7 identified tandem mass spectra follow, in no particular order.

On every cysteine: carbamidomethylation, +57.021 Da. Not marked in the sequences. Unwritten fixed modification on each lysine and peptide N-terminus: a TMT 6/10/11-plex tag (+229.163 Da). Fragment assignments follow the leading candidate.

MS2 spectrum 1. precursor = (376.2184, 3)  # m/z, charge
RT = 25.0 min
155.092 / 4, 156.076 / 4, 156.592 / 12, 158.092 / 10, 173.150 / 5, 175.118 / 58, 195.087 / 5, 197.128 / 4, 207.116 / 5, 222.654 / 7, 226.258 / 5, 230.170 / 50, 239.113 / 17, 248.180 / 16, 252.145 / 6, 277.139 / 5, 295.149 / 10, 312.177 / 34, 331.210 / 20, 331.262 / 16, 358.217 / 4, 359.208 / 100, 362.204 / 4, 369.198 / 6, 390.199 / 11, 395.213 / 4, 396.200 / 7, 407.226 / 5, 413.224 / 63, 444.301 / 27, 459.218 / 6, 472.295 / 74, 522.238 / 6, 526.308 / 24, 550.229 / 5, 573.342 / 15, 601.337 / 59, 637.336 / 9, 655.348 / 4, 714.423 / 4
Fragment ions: 156.592 = y2^2+, 158.092 = y1-NH3, 175.118 = y1, 207.116 = y3^2+, 230.170 = tag ion, 239.113 = TH internal, 295.149 = y2-NH3, 312.177 = y2, 359.208 = b1, 395.213 = y3-H2O, 396.200 = y3-NH3, 413.224 = y3, 444.301 = a2, 472.295 = b2, 526.308 = y4, 573.342 = a3, 601.337 = b3, 637.336 = y5-H2O, 655.348 = y5, 714.423 = b4
First choice: EIELTHR - confident, 99%
Calculated mass: 1125.6345 Da; Precursor neutral mass: 1125.633 Da

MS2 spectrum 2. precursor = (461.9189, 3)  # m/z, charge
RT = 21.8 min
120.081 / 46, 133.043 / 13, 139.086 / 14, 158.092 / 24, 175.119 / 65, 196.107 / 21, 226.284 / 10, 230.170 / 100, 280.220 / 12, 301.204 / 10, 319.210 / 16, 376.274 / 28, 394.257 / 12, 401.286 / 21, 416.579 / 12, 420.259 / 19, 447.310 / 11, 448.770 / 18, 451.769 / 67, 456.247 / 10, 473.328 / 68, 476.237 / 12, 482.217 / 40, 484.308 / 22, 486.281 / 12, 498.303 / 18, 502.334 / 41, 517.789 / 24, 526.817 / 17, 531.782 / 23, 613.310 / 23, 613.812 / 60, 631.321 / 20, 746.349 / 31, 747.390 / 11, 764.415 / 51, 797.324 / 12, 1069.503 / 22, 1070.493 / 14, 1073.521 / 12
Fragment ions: 120.081 = imm F, 133.043 = imm C(cam), 158.092 = y1-NH3, 175.119 = y1, 230.170 = tag ion, 394.257 = b3^2+, 451.769 = b4^2+, 456.247 = parent-NH3^3+, 482.217 = y3, 531.782 = b5^2+, 797.324 = y6
First choice: KAEDCFR - confident, 99%
Calculated mass: 1382.7382 Da; Precursor neutral mass: 1382.735 Da

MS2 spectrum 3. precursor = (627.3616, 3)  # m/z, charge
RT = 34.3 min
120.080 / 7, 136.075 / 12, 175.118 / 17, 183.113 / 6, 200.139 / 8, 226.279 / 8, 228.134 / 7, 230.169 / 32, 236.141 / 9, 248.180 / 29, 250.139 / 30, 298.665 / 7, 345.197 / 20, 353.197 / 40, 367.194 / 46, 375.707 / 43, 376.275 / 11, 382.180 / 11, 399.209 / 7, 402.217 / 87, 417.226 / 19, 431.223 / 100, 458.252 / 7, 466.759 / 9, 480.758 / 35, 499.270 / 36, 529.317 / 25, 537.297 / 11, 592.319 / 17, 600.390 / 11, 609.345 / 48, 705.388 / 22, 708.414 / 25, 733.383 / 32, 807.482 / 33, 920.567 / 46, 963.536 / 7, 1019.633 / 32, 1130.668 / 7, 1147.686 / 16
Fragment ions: 175.118 = y1, 200.139 = QV-CO internal, 228.134 = QV internal, 230.169 = tag ion, 345.197 = b1, 367.194 = b5^2+, 382.180 = y3-NH3, 399.209 = y3, 402.217 = b2, 431.223 = b6^2+, 480.758 = b7^2+, 499.270 = b3, 537.297 = b8^2+, 592.319 = y5-NH3, 609.345 = y5, 705.388 = a5, 708.414 = y6, 733.383 = b5, 807.482 = y7, 920.567 = y8, 1019.633 = y9, 1130.668 = y10-NH3, 1147.686 = y10
First choice: DGPPHQVLVVPLHSR - confident, 99%
Calculated mass: 1879.0631 Da; Precursor neutral mass: 1879.063 Da

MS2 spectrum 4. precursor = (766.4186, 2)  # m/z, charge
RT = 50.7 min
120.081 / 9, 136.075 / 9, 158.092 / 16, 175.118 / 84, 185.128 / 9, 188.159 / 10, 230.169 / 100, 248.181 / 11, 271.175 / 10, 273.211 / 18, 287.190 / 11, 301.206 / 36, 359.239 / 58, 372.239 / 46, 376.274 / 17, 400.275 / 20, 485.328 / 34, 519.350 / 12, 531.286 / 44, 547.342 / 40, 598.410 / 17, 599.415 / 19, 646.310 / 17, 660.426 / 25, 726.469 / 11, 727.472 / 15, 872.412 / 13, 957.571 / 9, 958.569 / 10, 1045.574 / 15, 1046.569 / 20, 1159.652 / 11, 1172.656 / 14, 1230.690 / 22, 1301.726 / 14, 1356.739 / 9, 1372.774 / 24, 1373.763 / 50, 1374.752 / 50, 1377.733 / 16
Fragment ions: 120.081 = imm F, 158.092 = y1-NH3, 175.118 = y1, 230.169 = tag ion, 271.175 = y2-NH3, 287.190 = b1, 400.275 = b2, 519.350 = a3, 531.286 = y4, 547.342 = b3, 646.310 = y5, 660.426 = b4, 872.412 = y7
First choice: GLFLPEDENLR - confident, 99%
Calculated mass: 1530.8245 Da; Precursor neutral mass: 1530.823 Da

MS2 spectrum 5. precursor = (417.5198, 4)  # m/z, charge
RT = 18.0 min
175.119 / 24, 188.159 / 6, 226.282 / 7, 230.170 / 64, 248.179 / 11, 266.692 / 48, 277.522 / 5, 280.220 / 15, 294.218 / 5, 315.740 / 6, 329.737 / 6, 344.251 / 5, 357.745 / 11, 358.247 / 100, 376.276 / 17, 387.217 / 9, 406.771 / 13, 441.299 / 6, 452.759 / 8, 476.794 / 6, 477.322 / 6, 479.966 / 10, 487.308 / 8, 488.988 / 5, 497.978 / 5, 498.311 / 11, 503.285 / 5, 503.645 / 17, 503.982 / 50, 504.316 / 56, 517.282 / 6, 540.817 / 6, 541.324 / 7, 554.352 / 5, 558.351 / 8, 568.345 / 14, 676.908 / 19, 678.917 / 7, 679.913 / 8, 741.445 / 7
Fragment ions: 175.119 = y1, 230.170 = tag ion, 266.692 = y2^2+, 294.218 = b1^2+, 329.737 = b2^2+, 358.247 = b3^2+, 406.771 = b4^2+, 476.794 = y6^2+, 498.311 = b8^3+, 540.817 = y8^2+, 541.324 = y8^2+ M+1, 568.345 = b7^2+, 741.445 = y4-NH3
First choice: KAGPPPEKR - confident, 99%
Calculated mass: 1666.0499 Da; Precursor neutral mass: 1666.050 Da

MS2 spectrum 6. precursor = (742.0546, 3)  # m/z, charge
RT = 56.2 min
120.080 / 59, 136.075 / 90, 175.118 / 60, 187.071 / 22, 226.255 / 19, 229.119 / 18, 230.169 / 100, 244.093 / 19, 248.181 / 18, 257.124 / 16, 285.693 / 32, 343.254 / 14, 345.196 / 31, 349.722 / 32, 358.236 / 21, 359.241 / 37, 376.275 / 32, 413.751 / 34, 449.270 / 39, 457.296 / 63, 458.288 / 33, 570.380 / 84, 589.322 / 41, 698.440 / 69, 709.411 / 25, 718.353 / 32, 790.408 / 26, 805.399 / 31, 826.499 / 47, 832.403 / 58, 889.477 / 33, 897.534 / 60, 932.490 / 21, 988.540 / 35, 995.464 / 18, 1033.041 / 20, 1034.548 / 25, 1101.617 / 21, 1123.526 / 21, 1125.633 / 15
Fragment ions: 136.075 = imm Y, 175.118 = y1, 230.169 = tag ion, 345.196 = b1, 458.288 = b2, 589.322 = b3, 718.353 = b4, 790.408 = y7, 832.403 = b5, 889.477 = y8, 988.540 = y9, 995.464 = b6, 1101.617 = y10, 1123.526 = b7
First choice: DLMENYQIVVSNLATER - confident, 98%
Calculated mass: 2223.1408 Da; Precursor neutral mass: 2223.142 Da

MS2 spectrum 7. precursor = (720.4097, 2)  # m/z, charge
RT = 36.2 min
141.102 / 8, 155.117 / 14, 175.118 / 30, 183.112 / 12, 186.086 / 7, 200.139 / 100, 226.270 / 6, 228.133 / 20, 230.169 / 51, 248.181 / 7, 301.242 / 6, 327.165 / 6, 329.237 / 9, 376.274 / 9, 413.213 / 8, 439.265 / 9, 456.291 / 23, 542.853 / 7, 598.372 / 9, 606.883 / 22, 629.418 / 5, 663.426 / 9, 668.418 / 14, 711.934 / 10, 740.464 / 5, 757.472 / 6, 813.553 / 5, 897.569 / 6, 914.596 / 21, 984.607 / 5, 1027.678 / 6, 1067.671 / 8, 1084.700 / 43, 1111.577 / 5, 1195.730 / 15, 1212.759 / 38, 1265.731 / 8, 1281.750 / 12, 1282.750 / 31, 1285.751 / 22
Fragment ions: 230.169 = tag ion, 301.242 = a1, 329.237 = b1, 376.274 = y1, 1111.577 = y8
First choice: VMSTSSLEK - fairly confident, 90%
Calculated mass: 1438.8107 Da; Precursor neutral mass: 1438.805 Da

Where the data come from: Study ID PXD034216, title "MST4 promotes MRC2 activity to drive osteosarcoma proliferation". Sample: Homo sapiens. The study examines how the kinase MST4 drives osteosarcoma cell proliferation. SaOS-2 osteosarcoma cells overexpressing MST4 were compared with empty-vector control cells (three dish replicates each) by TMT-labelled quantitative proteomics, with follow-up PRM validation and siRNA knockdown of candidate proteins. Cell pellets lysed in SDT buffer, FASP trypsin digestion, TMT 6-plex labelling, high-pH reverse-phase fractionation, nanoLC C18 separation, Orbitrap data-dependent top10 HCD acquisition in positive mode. Conditions of this sample: strain: SaOS-2; material: osteosarcoma cells; tmt mix: MST4 overexpression and empty vector control, three replicates each. Digestion protease: trypsin. For these measurements the instrument was Orbitrap Fusion and fragmentation was done by HCD.